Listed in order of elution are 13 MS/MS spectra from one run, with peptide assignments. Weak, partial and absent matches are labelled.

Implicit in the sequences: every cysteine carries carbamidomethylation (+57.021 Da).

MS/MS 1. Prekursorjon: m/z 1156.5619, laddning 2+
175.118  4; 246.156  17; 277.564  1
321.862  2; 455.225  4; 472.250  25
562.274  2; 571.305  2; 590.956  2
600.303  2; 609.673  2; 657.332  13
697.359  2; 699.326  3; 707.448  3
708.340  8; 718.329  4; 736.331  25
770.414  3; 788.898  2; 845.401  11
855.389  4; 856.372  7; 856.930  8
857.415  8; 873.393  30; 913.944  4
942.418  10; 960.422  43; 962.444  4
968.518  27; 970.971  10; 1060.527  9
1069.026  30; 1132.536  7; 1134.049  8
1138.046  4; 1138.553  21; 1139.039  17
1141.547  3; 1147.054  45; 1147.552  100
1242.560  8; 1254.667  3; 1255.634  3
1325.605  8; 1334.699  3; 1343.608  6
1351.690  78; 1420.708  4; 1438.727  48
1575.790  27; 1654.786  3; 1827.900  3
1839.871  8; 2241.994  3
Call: SSPVNNHHSPGQTPTLGQPEAR as its M+1 isotope, 90%
Mods: none
Ion assignments:
  175.118 y1
  246.156 y2
  472.250 y4
  600.303 y5
  657.332 y6
  770.414 y7
  968.518 y9
  1351.690 y13
  1438.727 y14
  1575.790 y15
  856.930 y16^2
  913.944 y17^2
  970.971 y18^2
  736.331 b7
  873.393 b8
  960.422 b9
  1242.560 b12
  1343.608 b13
  1654.786 b16
  1839.871 b18
  455.225 y4-17
  1420.708 y14-18
  962.444 y18-17^2
  1060.527 y20-17^2
  718.329 b7-18
  855.389 b8-18
  856.372 b8-17
  942.418 b9-18
  1325.605 b13-18
  708.340 a7
  845.401 a8
  1147.054 p-18^2
  1147.552 p-17^2
  562.274 internal PVNNH

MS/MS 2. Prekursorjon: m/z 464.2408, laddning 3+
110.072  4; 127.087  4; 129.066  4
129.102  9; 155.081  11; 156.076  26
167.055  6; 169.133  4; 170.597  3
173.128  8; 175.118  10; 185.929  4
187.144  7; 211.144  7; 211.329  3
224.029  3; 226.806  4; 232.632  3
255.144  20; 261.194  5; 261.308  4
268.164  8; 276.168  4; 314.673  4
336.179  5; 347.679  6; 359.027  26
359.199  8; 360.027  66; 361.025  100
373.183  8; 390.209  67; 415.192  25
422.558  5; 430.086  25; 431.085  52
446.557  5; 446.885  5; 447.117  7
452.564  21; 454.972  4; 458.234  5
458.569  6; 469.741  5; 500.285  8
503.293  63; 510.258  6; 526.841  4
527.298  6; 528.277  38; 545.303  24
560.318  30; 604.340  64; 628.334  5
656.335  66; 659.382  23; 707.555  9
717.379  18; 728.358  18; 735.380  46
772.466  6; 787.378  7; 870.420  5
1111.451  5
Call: ERELQMTLNTR, 99%
Mods: none
Protein's organism: Homo sapiens
Ion assignments:
  175.118 y1
  276.168 y2
  390.209 y3
  503.293 y4
  604.340 y5
  735.380 y6
  415.192 b3
  528.277 b4
  656.335 b5
  787.378 b6
  373.183 y3-17
  870.420 b7-18
  500.285 a4
  458.234 p-18^3
  458.569 p-17^3

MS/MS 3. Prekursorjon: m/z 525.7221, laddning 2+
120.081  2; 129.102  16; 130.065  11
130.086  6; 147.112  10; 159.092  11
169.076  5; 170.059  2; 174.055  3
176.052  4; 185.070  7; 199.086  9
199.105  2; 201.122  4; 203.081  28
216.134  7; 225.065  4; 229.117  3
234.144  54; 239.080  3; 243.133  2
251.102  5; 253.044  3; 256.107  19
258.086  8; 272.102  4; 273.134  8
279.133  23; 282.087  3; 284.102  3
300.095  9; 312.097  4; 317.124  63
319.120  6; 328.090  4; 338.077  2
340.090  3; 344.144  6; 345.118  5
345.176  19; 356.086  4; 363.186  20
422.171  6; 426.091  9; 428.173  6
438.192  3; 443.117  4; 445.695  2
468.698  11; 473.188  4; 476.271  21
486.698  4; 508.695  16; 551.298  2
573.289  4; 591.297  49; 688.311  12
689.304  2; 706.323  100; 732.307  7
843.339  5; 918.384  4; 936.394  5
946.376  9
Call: [Carbamyl]-N[Deamidated]WDDIESK, 99%
Mods: carbamylation on the N-terminus and deamidation on N1
Ion assignments:
  147.112 y1
  234.144 y2
  363.186 y3
  476.271 y4
  591.297 y5
  706.323 y6
  345.118 b2
  129.102 y1-18
  130.086 y1-17
  216.134 y2-18
  345.176 y3-18
  573.289 y5-18
  688.311 y6-18
  438.192 y7-17^2
  328.090 b2-17
  443.117 b3-17
  317.124 a2
  201.122 internal DI-28
  229.117 internal DI
  243.133 internal IE
  344.144 internal DDI
  473.188 internal DDIE
  159.092 Imm-W

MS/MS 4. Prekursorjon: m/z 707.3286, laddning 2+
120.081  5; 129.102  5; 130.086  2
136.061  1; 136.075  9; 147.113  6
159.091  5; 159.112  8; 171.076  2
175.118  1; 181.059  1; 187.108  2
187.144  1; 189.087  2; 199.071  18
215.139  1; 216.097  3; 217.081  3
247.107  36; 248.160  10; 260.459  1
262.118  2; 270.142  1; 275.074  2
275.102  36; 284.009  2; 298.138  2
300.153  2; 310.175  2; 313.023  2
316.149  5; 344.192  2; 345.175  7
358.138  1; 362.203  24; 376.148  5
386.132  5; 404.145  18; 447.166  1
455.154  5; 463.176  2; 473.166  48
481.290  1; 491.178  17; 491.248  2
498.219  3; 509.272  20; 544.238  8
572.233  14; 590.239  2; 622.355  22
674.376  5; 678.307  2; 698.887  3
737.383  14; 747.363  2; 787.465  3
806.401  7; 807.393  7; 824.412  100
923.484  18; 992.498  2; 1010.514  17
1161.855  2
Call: [Gln->pyro-Glu]-QYESVSDLFNTK, 99%
Mods: cyclisation to pyroglutamate on the N-terminus
Protein's organism: Homo sapiens
Ion assignments:
  147.113 y1
  248.160 y2
  362.203 y3
  509.272 y4
  622.355 y5
  737.383 y6
  824.412 y7
  923.484 y8
  1010.514 y9
  275.102 b2
  404.145 b3
  491.178 b4
  590.239 b5
  129.102 y1-18
  130.086 y1-17
  344.192 y3-18
  345.175 y3-17
  806.401 y7-18
  807.393 y7-17
  992.498 y9-18
  386.132 b3-18
  473.166 b4-18
  572.233 b5-18
  247.107 a2
  376.148 a3
  159.112 internal SV-28
  187.108 internal SV
  189.087 internal ES-28
  199.071 internal ES-18
  216.097 internal NT
  217.081 internal ES
  262.118 internal FN
  298.138 internal ESV-18
  316.149 internal ESV
  120.081 Imm-F
  136.075 Imm-Y

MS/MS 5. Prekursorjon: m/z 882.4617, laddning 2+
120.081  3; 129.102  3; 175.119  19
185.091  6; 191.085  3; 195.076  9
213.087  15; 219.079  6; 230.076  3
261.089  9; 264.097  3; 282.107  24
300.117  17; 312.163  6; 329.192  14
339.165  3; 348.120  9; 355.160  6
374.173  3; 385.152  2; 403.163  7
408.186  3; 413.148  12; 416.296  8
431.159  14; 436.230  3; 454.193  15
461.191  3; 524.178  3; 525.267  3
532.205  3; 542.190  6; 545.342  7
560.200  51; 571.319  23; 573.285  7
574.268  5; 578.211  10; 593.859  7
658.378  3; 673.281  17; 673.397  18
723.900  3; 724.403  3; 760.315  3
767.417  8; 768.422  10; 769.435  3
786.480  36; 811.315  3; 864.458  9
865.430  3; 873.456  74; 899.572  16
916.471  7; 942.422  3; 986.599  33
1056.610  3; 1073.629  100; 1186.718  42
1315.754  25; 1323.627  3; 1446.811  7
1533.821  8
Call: [Acetyl]-TSSMEISSILQELKR, 99%
Mods: acetylation on the N-terminus
Ion assignments:
  175.119 y1
  416.296 y3
  545.342 y4
  673.397 y5
  786.480 y6
  899.572 y7
  986.599 y8
  1073.629 y9
  1186.718 y10
  593.859 y10^2
  1315.754 y11
  658.378 y11^2
  1446.811 y12
  723.900 y12^2
  1533.821 y13
  767.417 y13^2
  578.211 b5
  1056.610 y9-17
  213.087 b2-18
  300.117 b3-18
  431.159 b4-18
  560.200 b5-18
  673.281 b6-18
  760.315 b7-18
  873.456 p-18^2
  191.085 internal SM-28
  219.079 internal SM
  261.089 internal ME
  348.120 internal SME
  374.173 internal MEI
  724.403 y12^2+i

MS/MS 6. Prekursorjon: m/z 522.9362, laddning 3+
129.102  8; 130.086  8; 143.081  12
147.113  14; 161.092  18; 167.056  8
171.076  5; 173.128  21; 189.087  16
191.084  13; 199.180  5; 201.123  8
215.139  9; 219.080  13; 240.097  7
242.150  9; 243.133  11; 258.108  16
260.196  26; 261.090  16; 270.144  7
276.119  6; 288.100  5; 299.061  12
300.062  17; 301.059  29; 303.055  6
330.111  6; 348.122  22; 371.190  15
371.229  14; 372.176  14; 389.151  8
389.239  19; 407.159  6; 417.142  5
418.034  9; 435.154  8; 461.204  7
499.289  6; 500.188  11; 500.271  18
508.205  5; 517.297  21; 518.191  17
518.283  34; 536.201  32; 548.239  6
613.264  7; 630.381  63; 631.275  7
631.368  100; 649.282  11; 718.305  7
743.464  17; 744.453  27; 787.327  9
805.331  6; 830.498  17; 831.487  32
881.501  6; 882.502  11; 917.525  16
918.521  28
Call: TSSMEISSILQELK as its M+1 isotope, 75%; or TSSMEISSILQ[Deamidated]ELK, 15%
Ion assignments, assuming the first:
  147.113 y1
  260.196 y2
  389.239 y3
  517.297 y4
  630.381 y5
  743.464 y6
  830.498 y7
  917.525 y8
  189.087 b2
  276.119 b3
  407.159 b4
  536.201 b5
  649.282 b6
  129.102 y1-18
  130.086 y1-17
  371.229 y3-18
  499.289 y4-18
  500.271 y4-17
  171.076 b2-18
  258.108 b3-18
  389.151 b4-18
  518.191 b5-18
  631.275 b6-18
  718.305 b7-18
  805.331 b8-18
  161.092 a2
  508.205 a5
  173.128 internal IS-28
  191.084 internal SM-28
  201.123 internal IS
  215.139 internal EI-28
  219.080 internal SM
  242.150 internal LQ
  243.133 internal EI
  261.090 internal ME
  330.111 internal SME-18
  348.122 internal SME
  371.190 internal LQE
  435.154 internal SSME
  461.204 internal SMEI
  918.521 y8+i

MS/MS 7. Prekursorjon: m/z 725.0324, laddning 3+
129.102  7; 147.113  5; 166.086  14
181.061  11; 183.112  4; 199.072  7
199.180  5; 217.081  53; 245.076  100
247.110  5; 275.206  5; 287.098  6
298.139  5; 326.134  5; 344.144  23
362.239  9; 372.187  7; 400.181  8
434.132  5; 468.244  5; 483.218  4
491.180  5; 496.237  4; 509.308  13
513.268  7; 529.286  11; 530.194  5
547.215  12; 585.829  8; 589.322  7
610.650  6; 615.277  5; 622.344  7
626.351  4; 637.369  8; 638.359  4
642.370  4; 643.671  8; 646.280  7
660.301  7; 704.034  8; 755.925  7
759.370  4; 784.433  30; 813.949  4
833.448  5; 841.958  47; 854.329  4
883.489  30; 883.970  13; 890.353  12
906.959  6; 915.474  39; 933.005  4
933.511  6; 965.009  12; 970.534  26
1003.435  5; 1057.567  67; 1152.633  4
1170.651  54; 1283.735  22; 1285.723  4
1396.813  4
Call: DEVM[Oxidation]GDNLLLSSVFQFSKK, 99%
Mods: oxidation on M4
Ion assignments:
  147.113 y1
  275.206 y2
  362.239 y3
  509.308 y4
  637.369 y5
  784.433 y6
  970.534 y8
  1057.567 y9
  529.286 y9^2
  1170.651 y10
  585.829 y10^2
  1283.735 y11
  642.370 y11^2
  1396.813 y12
  841.958 y15^2
  915.474 y16^2
  610.650 y16^3
  965.009 y17^2
  643.671 y17^3
  245.076 b2
  344.144 b3
  491.180 b4
  890.353 b8
  1003.435 b9
  129.102 y1-18
  1152.633 y10-18
  833.448 y15-17^2
  906.959 y16-17^2
  933.005 y17-64^2
  326.134 b3-18
  530.194 b5-18
  217.081 a2
  247.110 internal VM[Oxidation]
  287.098 internal GDN
  400.181 internal GDNL
  434.132 internal M[Oxidation]GDN
  933.511 y17-64^2+i

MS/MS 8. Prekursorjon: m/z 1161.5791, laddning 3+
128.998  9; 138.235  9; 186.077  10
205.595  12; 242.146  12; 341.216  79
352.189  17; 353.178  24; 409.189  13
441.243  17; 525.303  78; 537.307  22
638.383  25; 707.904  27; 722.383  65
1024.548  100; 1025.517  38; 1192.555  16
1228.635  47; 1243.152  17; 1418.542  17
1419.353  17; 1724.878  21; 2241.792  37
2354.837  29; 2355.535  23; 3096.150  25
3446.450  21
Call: QLQAINAMIDPDGTLEALNNMGFPSAMLPSPPK as its M+1 isotope, 60%
Ion assignments:
  341.216 y3
  525.303 y5
  638.383 y6
  1024.548 y10
  1228.635 y12
  242.146 b2
  441.243 b4
  352.189 b3-18
  353.178 b3-17
  537.307 b5-17
  722.383 b7-17

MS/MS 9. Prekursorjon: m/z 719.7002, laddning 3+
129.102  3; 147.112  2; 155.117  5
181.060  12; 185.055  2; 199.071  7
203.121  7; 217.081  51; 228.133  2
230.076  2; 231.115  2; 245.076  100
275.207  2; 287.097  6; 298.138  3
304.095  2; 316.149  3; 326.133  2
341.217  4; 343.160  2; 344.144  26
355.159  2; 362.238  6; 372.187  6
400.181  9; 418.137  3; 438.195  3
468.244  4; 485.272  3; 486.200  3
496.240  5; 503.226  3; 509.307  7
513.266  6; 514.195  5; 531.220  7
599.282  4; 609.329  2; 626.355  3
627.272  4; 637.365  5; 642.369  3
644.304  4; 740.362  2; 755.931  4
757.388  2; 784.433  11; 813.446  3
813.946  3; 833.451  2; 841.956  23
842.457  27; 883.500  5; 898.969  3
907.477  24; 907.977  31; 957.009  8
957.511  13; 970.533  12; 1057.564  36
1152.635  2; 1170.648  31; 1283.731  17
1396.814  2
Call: DEVMGDNLLLSSVFQFSKK, 99%
Mods: none
Ion assignments:
  147.112 y1
  275.207 y2
  362.238 y3
  509.307 y4
  637.365 y5
  784.433 y6
  883.500 y7
  970.533 y8
  1057.564 y9
  1170.648 y10
  1283.731 y11
  642.369 y11^2
  1396.814 y12
  755.931 y13^2
  813.446 y14^2
  841.956 y15^2
  907.477 y16^2
  957.009 y17^2
  245.076 b2
  344.144 b3
  129.102 y1-18
  1152.635 y10-18
  833.451 y15-17^2
  898.969 y16-17^2
  326.133 b3-18
  514.195 b5-18
  217.081 a2
  316.149 a3
  203.121 internal VM-28
  228.133 internal NL
  230.076 internal DN
  231.115 internal VM
  287.097 internal GDN
  304.095 internal MGD
  341.217 internal NLL
  343.160 internal DNL
  400.181 internal GDNL
  418.137 internal MGDN
  813.946 y14^2+i
  842.457 y15^2+i
  907.977 y16^2+i
  957.511 y17^2+i

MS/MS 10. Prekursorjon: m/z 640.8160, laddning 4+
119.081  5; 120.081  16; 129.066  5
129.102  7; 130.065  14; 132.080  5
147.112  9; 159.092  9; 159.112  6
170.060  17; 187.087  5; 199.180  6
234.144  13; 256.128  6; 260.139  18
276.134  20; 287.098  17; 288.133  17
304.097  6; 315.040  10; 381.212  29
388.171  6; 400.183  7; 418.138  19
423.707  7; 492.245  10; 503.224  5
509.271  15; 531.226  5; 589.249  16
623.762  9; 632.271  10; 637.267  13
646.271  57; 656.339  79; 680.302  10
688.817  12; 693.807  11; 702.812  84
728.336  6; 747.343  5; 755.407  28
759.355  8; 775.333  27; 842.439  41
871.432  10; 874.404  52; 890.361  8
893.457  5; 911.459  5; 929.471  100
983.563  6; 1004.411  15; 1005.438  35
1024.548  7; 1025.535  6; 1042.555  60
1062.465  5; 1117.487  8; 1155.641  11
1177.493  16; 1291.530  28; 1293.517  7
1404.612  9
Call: TWSRDEVMGDNLLLSSVFQFSK as its M+1 isotope, 90%
Mods: none
Ion assignments:
  147.112 y1
  234.144 y2
  381.212 y3
  509.271 y4
  656.339 y5
  755.407 y6
  842.439 y7
  929.471 y8
  1042.555 y9
  1155.641 y10
  288.133 b2
  775.333 b6
  388.171 b6^2
  874.404 b7
  1005.438 b8
  503.224 b8^2
  1062.465 b9
  1177.493 b10
  589.249 b10^2
  1291.530 b11
  646.271 b11^2
  1404.612 b12
  702.812 b12^2
  759.355 b13^2
  129.102 y1-18
  492.245 y4-17
  911.459 y8-18
  1024.548 y9-18
  1025.535 y9-17
  637.267 b11-18^2
  693.807 b12-18^2
  260.139 a2
  747.343 a6
  276.134 internal FQ
  287.098 internal GDN
  304.097 internal MGD
  400.183 internal GDNL
  418.138 internal MGDN
  120.081 Imm-F
  159.092 Imm-W

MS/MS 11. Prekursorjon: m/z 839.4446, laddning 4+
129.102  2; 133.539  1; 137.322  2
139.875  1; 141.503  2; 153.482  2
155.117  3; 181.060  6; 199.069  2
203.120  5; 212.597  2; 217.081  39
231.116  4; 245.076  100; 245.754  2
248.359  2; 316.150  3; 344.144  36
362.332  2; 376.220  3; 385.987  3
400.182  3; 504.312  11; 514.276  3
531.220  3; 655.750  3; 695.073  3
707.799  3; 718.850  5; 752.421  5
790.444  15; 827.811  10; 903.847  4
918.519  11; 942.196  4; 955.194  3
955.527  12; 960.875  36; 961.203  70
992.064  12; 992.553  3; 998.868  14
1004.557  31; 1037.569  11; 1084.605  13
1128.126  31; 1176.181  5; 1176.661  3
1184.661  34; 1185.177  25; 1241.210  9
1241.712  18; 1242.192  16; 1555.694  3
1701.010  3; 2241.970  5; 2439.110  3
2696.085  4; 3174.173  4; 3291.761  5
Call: DEVMGDNLLLSSVFQFSKKIRQSIDKTAGK, 90%
Mods: none
Ion assignments:
  376.220 y4
  504.312 y5
  1084.605 y19^2
  1128.126 y20^2
  752.421 y20^3
  1184.661 y21^2
  1241.210 y22^2
  827.811 y22^3
  960.875 y26^3
  1004.557 y27^3
  1037.569 y28^3
  245.076 b2
  344.144 b3
  129.102 y1-18
  217.081 a2
  316.150 a3
  203.120 internal VM-28
  231.116 internal VM
  400.182 internal GDNL
  961.203 y26^3+i
  1241.712 y22^2+i

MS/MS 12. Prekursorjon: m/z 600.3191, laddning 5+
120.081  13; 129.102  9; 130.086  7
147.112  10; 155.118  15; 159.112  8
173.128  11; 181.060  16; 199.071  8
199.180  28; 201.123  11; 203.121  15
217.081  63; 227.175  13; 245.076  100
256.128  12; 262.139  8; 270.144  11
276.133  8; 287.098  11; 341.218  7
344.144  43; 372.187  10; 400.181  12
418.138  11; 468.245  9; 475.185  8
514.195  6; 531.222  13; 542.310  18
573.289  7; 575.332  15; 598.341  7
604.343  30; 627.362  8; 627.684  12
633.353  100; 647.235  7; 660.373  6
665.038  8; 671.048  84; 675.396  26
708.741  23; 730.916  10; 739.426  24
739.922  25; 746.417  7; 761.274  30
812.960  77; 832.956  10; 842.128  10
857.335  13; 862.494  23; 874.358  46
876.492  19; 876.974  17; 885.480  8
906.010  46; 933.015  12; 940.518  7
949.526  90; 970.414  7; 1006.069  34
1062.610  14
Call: DEVMGDNLLLSSVFQFSKKIRQSIDK, 99%
Mods: none
Ion assignments:
  147.112 y1
  262.139 y2
  746.417 y6
  675.396 y11^2
  739.426 y12^2
  812.960 y13^2
  542.310 y13^3
  862.494 y14^2
  575.332 y14^3
  906.010 y15^2
  604.343 y15^3
  949.526 y16^2
  633.353 y16^3
  1006.069 y17^2
  671.048 y17^3
  1062.610 y18^2
  708.741 y18^3
  885.480 y23^3
  245.076 b2
  344.144 b3
  475.185 b4
  647.235 b6
  761.274 b7
  874.358 b8
  129.102 y1-18
  130.086 y1-17
  573.289 y5-17
  730.916 y12-17^2
  940.518 y16-18^2
  514.195 b5-18
  857.335 b8-17
  970.414 b9-17
  217.081 a2
  173.128 internal LS-28
  199.180 internal LL-28
  201.123 internal LS
  227.175 internal LL
  276.133 internal FQ
  287.098 internal GDN
  341.218 internal NLL
  400.181 internal GDNL
  418.138 internal MGDN
  120.081 Imm-F
  739.922 y12^2+i

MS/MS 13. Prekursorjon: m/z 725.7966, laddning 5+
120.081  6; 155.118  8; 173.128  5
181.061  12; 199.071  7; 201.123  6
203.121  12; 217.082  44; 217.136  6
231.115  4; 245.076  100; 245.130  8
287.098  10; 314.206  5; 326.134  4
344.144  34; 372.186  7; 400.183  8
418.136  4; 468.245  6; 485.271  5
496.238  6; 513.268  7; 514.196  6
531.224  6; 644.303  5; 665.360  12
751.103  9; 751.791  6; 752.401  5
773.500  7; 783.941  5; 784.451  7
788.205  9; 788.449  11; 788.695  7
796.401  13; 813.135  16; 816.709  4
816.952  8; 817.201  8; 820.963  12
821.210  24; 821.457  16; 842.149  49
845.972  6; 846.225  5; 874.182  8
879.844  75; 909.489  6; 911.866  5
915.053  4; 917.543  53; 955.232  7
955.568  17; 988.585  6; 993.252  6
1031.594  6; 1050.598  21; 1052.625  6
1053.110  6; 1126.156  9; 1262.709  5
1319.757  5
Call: DEVMGDNLLLSSVFQFSKKIRQSIDKTAGKIR as its M+1 isotope, 90%
Mods: none
Ion assignments:
  773.500 y7
  915.053 y16^2
  988.585 y17^2
  1052.625 y18^2
  1126.156 y19^2
  751.103 y19^3
  813.135 y21^3
  1262.709 y22^2
  842.149 y22^3
  879.844 y23^3
  917.543 y24^3
  955.232 y25^3
  993.252 y26^3
  1031.594 y27^3
  1050.598 y28^3
  245.076 b2
  344.144 b3
  314.206 y6-18^2
  326.134 b3-18
  514.196 b5-18
  217.082 a2
  173.128 internal LS-28
  201.123 internal LS
  203.121 internal VM-28
  231.115 internal VM
  287.098 internal GDN
  400.183 internal GDNL
  418.136 internal MGDN
  120.081 Imm-F
  955.568 y25^3+i

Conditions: This sample is of Homo sapiens origin. Digestion: trypsin. How were the ions fragmented? By HCD.